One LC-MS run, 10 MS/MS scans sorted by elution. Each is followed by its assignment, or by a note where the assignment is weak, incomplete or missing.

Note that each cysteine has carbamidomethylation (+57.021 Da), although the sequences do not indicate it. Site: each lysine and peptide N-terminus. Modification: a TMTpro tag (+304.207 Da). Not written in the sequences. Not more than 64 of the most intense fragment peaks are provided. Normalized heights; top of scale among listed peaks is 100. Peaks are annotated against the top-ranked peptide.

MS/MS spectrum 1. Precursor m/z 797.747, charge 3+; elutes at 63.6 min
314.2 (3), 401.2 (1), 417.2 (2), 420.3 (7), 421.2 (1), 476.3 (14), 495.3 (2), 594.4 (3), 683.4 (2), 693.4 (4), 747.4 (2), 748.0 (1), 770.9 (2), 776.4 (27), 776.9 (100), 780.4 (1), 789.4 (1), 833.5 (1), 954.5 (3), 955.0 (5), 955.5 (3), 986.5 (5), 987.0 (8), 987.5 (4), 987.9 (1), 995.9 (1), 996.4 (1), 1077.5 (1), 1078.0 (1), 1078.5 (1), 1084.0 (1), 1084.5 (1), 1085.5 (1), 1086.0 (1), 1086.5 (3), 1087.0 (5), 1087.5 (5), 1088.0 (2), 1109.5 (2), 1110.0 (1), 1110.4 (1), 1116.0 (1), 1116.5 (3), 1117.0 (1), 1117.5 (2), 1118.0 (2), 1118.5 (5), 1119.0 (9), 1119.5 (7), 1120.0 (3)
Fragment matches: b1 (420.3); b1 M+1 (421.2); y8-H2O²⁺ (693.4); b5 (747.4); b11-H2O²⁺ (770.9); y14²⁺ (986.5); b8-NH3 (1118.5)
Proposed peptide: N[+0.9840]GGNVLQM[+15.9949]MYEKPER (0.40)
Precursor neutral mass: 2390.219 Da

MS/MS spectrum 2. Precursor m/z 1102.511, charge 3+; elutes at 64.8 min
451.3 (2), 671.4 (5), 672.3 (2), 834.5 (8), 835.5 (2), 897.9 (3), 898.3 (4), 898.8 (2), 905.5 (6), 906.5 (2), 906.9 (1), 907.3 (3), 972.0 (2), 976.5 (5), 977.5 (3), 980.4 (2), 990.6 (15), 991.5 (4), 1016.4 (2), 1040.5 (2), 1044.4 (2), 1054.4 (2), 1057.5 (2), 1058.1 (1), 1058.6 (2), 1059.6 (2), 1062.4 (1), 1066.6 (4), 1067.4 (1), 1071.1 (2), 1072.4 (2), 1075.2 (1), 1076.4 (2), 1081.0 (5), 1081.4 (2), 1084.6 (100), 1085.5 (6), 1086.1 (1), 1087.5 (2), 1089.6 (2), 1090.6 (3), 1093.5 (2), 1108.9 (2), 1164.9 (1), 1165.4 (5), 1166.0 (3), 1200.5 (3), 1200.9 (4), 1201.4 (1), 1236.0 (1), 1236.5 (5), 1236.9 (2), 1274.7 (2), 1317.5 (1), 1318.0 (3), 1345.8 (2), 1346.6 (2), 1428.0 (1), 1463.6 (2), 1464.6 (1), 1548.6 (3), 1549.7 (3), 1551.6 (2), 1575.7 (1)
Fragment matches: y3 (671.4); y3 M+1 (672.3); y4 (834.5); y4 M+1 (835.5); b13-H2O²⁺ (897.9); y5 (905.5); y5 M+1 (906.5); y6 (976.5); y6 M+1 (977.5); y7 (1089.6); y9 (1274.7)
Proposed peptide: TWGCSHNNSDGEYM[+15.9949]AGQLAAYGYK as its M+1 isotope (0.55) / TWGCSHN[+0.9840]NSDGEYM[+15.9949]AGQLAAYGYK (0.20) / TWGCSHNN[+0.9840]SDGEYM[+15.9949]AGQLAAYGYK (0.15)
The 1 Da shift has two readings: isotope or deamidation.
From protein: Threonylcarbamoyladenosine tRNA methylthiotransferase (CDKAL1, Q5VV42)
Protein positions: 70-93
Precursor neutral mass: 3304.511 Da (M+1 peak)

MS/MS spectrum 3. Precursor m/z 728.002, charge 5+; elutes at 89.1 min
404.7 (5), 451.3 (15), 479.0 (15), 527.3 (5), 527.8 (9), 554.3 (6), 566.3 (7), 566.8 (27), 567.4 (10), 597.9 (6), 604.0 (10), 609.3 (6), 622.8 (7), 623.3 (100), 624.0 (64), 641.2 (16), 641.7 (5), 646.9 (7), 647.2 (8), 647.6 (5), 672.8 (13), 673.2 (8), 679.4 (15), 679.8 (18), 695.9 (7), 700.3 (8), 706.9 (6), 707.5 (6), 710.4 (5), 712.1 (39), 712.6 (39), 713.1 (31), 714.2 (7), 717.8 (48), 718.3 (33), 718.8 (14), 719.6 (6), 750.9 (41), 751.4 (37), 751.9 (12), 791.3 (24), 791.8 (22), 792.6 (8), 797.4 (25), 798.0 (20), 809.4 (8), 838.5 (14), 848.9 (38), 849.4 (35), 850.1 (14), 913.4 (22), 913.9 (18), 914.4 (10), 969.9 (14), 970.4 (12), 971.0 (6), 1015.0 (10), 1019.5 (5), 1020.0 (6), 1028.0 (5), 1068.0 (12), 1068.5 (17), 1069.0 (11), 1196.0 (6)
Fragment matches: b2²⁺ (404.7); b5²⁺ (566.8); b6²⁺ (623.3); y13³⁺ (647.2); y15³⁺ (712.6); y9²⁺ (717.8); b9²⁺ (750.9); y11²⁺ or b11²⁺ (848.9); y12²⁺ (913.4); y13²⁺ or b13²⁺ (969.9); y14²⁺ (1019.5); y15²⁺ (1068.5)
Proposed peptide: KAPLNIPGTPVLEDFPQNDDEKER as its M+1 isotope (0.60) / KAPLN[+0.9840]IPGTPVLEDFPQNDDEKER (0.15) / KAPLNIPGTPVLEDFPQN[+0.9840]DDEKER (0.10) / KAPLNIPGTPVLEDFPQ[+0.9840]NDDEKER (0.05)
The 1 Da shift has two readings: isotope or deamidation.
From protein: Condensin complex subunit 2 (NCAPH, Q15003)
Protein positions: 41-64
Precursor neutral mass: 3634.974 Da (M+1 peak)

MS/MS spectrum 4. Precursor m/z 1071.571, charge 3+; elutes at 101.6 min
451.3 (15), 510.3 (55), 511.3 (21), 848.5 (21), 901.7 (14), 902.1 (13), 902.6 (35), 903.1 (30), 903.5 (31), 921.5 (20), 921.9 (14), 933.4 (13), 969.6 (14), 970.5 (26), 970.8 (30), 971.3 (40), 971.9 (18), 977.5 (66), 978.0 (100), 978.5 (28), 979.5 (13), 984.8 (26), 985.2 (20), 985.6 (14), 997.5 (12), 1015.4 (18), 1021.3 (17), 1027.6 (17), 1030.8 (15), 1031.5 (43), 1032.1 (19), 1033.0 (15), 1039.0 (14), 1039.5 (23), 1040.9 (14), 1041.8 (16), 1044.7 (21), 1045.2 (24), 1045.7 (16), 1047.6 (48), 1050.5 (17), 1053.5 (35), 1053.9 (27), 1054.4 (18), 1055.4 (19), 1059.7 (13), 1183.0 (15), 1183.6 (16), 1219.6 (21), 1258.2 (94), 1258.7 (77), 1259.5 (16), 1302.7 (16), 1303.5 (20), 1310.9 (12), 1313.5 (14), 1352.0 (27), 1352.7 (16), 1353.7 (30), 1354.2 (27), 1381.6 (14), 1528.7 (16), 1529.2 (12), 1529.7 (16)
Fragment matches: no assignments
Proposed peptide: none found
Precursor neutral mass: 3211.691 Da

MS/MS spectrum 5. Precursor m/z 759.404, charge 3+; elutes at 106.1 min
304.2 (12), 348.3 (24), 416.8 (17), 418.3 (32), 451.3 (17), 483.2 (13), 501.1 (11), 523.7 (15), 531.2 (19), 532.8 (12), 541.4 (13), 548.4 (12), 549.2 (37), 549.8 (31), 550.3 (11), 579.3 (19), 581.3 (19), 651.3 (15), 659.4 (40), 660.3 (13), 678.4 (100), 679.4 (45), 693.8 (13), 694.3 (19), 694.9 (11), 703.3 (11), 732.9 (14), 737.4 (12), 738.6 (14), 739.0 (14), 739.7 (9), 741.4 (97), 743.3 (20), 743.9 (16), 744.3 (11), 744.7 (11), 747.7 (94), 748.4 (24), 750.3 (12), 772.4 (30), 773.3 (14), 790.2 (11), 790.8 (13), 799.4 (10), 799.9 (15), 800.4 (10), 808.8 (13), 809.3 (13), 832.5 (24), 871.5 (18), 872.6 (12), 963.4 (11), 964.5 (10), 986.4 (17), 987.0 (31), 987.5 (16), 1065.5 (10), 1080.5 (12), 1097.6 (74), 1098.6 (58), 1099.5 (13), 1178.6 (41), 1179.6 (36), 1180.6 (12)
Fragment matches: y2 (304.2); b1 (418.3); y4 (531.2); y9²⁺ (549.2); b8-H2O²⁺ (581.3); y5 (659.4); b3 (678.4); b3 M+1 (679.4); b10-H2O²⁺ (694.3); b10²⁺ (703.3); b11-H2O²⁺ (743.9); y6 (772.4); y6 M+1 (773.3); y14²⁺ (799.9); b12²⁺ (809.3); b5 (832.5); y7 (871.5); y7 M+1 (872.6); b6 (963.4); b15²⁺ (987.0); y9-NH3 (1080.5); y9 (1097.6); y9 M+1 (1098.6)
Proposed peptide: IPYPGMTN[+0.9840]PEVIQNLER (0.45) / IPYPGMTNPEVIQNLER as its M+1 isotope (0.40)
The 1 Da shift has two readings: isotope or deamidation.
From protein: Tyrosine-protein kinase Lck (LCK, P06239)
Protein positions: 439-455
Precursor neutral mass: 2275.190 Da

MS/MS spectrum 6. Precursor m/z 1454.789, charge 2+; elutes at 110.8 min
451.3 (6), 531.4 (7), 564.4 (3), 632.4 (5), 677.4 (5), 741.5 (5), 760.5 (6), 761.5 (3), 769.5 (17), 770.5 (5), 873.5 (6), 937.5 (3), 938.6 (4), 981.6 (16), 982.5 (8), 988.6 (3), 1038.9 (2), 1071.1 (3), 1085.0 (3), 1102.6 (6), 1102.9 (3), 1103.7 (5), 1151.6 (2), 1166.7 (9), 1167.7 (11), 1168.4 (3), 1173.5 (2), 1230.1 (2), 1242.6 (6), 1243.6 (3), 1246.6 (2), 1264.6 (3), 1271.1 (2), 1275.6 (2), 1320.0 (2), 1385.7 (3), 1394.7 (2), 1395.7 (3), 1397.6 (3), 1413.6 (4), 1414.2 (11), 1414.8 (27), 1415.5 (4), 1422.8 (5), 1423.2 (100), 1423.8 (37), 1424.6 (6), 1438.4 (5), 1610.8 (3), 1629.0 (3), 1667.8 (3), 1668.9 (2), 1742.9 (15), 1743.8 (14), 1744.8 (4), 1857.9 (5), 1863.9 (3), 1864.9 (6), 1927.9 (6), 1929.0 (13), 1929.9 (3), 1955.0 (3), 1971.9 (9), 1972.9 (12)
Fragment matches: y1 (451.3); b2 (531.4); y2 (564.4); b3 (632.4); y3 (677.4); a4 (741.5); b4 (769.5); b4 M+1 (770.5); y5 (937.5); b6 (981.6); b6 M+1 (982.5); y7 (1166.7); b8 (1242.6); b8 M+1 (1243.6); y8-NH3 (1264.6); a10 (1385.7); y9 (1394.7); b10-H2O (1395.7); b10 (1413.6); b12-NH3 (1610.8); b13 (1742.9); b13 M+1 (1743.8); y14 (1927.9); b15-NH3 (1955.0); b15 (1971.9); b15 M+1 (1972.9)
Proposed peptide: IITHPN[+0.9840]FNGNTLDNDIM[+15.9949]LIK (0.70) / IITHPNFN[+0.9840]GNTLDNDIM[+15.9949]LIK (0.15) / IITHPNFNGN[+0.9840]TLDNDIM[+15.9949]LIK (0.10)
Localization is not certain.
From protein: Trypsin (P00761)
Protein positions: 78-97
Precursor neutral mass: 2907.563 Da

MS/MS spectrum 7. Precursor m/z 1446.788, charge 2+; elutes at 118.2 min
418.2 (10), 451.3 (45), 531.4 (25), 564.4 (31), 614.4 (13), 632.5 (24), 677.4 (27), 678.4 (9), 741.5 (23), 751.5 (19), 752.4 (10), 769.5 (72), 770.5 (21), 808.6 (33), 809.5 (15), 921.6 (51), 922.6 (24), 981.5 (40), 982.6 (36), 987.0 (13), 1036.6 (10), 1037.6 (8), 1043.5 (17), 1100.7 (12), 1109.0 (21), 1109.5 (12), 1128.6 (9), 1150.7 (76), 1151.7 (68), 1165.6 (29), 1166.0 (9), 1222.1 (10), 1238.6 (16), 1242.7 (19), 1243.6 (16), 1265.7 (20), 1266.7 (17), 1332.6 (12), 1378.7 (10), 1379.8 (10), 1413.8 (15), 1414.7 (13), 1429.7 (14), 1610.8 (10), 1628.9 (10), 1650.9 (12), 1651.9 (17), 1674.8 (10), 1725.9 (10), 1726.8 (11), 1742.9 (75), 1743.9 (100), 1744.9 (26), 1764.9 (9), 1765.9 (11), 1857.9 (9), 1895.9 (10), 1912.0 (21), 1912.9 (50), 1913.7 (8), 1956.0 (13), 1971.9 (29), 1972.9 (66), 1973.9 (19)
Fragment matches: b1 (418.2); y1 (451.3); b2 (531.4); y2 (564.4); b3-H2O (614.4); b3 (632.5); y3 (677.4); y3 M+1 (678.4); a4 (741.5); b4-H2O (751.5); b4-H2O M+1 (752.4); b4 (769.5); b4 M+1 (770.5); y4 (808.6); y4 M+1 (809.5); y5 (921.6); y5 M+1 (922.6); b6 (981.5); y6 (1036.6); y6 M+1 (1037.6); a7 (1100.7); b7 (1128.6); y7 (1150.7); y7 M+1 (1151.7); y19²⁺ (1238.6); b8 (1242.7); b8 M+1 (1243.6); y8 (1265.7); y8 M+1 (1266.7); y9 (1378.7); y9 M+1 (1379.8); b10 (1413.8); b10 M+1 (1414.7); b12-NH3 (1610.8); y12 (1650.9); b13-NH3 (1725.9); b13-NH3 M+1 (1726.8); b13 (1742.9); b13 M+1 (1743.9); y13 (1764.9); y13 M+1 (1765.9); y14 (1912.0); b15 (1971.9)
Proposed peptide: IITHPN[+0.9840]FNGNTLDNDIMLIK (0.90) / IITHPNFN[+0.9840]GNTLDNDIMLIK (0.05)
Localization is not certain.
Mods: deamidation on N6
Calculated mass: 2891.5712 Da
From protein: Trypsin (P00761)
Protein positions: 78-97
Precursor neutral mass: 2891.561 Da
Order taken from the database: P5-N6, G9-N10

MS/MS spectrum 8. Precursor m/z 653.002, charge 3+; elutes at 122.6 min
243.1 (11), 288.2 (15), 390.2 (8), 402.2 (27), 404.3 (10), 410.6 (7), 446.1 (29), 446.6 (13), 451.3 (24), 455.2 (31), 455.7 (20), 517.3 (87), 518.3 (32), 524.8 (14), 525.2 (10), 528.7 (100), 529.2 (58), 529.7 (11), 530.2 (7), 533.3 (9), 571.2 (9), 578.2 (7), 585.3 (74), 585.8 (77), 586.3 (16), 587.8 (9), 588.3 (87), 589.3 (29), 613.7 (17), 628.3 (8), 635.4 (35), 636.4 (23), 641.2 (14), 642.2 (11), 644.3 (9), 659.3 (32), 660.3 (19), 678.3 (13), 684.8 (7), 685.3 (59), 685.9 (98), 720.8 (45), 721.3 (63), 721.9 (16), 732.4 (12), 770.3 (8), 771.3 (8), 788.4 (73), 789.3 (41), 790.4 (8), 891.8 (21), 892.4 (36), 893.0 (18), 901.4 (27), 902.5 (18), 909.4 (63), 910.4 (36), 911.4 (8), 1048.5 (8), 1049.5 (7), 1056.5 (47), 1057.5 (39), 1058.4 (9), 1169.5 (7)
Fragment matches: y2 (288.2); y3 (402.2); b1 (404.3); y8²⁺ (451.3); y4 (517.3); y4 M+1 (518.3); y9²⁺ (524.8); b2 (533.3); b7²⁺ (585.8); y5 (588.3); y5 M+1 (589.3); y6 (659.3); b9²⁺ (685.3); b10²⁺ (721.3); y7-NH3 (771.3); y7 (788.4); y7 M+1 (789.3); b13²⁺ (892.4); y8 (901.4); y8 M+1 (902.5); b5 (909.4); b5 M+1 (910.4); y9 (1048.5); b6 (1056.5); b6 M+1 (1057.5); b7 (1169.5)
Proposed peptide: VEW[+31.9898]SAFLEAADNLR (0.85)
Mods: dioxidation on W3
Calculated mass: 1955.9913 Da
From protein: Multifunctional methyltransferase subunit TRM112-like protein (TRMT112, Q9UI30)
Protein positions: 49-62
Precursor neutral mass: 1955.984 Da
Order taken from the database: W3-A5

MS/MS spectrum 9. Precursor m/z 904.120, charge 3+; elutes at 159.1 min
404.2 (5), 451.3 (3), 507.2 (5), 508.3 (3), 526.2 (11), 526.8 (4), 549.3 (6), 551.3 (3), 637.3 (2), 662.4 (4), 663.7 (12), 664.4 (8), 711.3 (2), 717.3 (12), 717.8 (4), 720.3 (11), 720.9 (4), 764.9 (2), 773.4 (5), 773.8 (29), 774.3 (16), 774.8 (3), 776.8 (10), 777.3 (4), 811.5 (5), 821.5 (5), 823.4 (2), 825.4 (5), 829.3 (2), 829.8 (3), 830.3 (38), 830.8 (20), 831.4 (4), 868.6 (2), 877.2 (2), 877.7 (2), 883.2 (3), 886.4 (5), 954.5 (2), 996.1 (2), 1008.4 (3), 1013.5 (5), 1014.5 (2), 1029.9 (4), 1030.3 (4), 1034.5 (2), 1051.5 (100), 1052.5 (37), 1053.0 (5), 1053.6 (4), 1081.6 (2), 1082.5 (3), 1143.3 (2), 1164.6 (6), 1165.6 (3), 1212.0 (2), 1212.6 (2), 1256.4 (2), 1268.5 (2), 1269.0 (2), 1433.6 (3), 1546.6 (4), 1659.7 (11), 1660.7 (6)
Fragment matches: b1 (404.2); y8²⁺ (526.2); y4 (549.3); b2 (551.3); y5 (662.4); b3 (664.4); b9²⁺ (717.3); b10²⁺ (773.8); b11-H2O²⁺ (821.5); y6 (825.4); b11²⁺ (830.3); y7 (954.5); y8-NH3 (1034.5); y8 (1051.5); y8 M+1 (1052.5); b15²⁺ (1081.6); y9 (1164.6); y9 M+1 (1165.6); b17²⁺ (1212.0); b18²⁺ (1268.5); b9 (1433.6); b10 (1546.6); b11 (1659.7); b11 M+1 (1660.7)
Proposed peptide: VFIM[+31.9898]DSCDELIPEYLNFIR (0.85)
Mods: dioxidation on M4
Calculated mass: 2709.3355 Da
From protein: Heat shock protein HSP 90-beta (HSP90AB1, P08238)
Protein positions: 360-378
Precursor neutral mass: 2709.338 Da
Order taken from the database: M4-E9, N16-F17

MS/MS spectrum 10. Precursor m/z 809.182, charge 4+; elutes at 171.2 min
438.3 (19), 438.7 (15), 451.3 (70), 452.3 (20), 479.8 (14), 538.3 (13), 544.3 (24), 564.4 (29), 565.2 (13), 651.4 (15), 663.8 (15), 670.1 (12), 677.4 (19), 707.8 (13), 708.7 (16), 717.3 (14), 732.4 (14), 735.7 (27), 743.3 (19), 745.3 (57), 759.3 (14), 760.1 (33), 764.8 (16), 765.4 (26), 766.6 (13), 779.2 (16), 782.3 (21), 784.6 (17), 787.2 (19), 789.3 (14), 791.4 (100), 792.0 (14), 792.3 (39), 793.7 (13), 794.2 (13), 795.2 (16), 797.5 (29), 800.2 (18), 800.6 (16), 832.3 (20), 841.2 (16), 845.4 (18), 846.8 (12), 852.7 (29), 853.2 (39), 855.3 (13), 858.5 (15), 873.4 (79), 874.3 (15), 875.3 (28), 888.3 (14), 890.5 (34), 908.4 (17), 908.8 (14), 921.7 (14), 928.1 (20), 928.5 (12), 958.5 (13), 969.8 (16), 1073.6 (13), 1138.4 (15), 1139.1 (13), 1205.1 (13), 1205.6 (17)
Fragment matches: b4 (732.4); y6 (745.3); y7 (832.3); b5 (845.4); b13²⁺ (873.4); y16²⁺ (908.4); b6 or y17²⁺ (958.5); y19²⁺ (1073.6)
Proposed peptide: LNEALLEACVEPTDLLTTLSNM[+15.9949]LPVR as its M+1 isotope (0.45)
Precursor neutral mass: 3232.699 Da (M+1 peak)

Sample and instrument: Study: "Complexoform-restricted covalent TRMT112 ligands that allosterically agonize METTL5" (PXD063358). organism=Homo sapiens. Sample conditions: strain: Ramos; material: cells; extract: streptavidin enrichment of probe-labelled proteins (protein-directed ABPP); method: TMT multiplex, MS3, Orbitrap; multiplexed conditions: DMSO or competitors FWG-1A, FWG-1B, FWG-2A, FWG-2B (50 µM, 3 h) followed by alkyne probes FWG-3A, FWG-3B, FWG-4A, FWG-4B (10 µM, 1 h); fraction: 08. Enzymatic digestion was performed using trypsin. How were the ions fragmented? By CID. The fragment scans are low resolution (about ±0.5 m/z).